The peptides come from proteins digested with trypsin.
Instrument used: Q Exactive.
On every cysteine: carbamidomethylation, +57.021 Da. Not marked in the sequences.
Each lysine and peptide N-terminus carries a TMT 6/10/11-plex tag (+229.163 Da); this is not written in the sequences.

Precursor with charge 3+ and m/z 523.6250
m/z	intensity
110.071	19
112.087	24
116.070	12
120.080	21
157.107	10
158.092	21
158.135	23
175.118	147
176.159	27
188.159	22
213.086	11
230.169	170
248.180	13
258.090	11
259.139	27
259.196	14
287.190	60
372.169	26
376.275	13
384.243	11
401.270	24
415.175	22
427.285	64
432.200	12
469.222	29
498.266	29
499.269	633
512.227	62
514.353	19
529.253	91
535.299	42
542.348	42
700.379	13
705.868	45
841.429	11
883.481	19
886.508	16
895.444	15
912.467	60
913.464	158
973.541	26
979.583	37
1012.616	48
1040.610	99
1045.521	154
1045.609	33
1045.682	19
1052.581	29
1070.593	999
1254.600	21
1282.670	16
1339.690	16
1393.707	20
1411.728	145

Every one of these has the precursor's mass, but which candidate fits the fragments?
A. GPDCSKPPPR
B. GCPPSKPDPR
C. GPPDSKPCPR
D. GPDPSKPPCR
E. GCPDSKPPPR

D
Matched b and y ions by option: 6 for A, 3 for B, 9 for C, 11 for D and 3 for E.

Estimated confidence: high, 99%
Ion assignments:
112.087,immonium R-NH3
157.107,y(1)-H2O
158.092,y(1)-NH3
175.118,y(1)
213.086,internal PD
230.169,whole tag
258.090,internal PC
259.196,a(1)
287.190,b(1)
384.243,b(2)
415.175,y(3)-NH3
432.200,y(3)
499.269,b(3)
512.227,y(4)-NH3
529.253,y(4)
542.348,internal PSK
886.508,y(5)
973.541,y(6)
1012.616,a(6)
1040.610,b(6)
1052.581,y(7)-H2O
1070.593,y(7)
1282.670,y(9)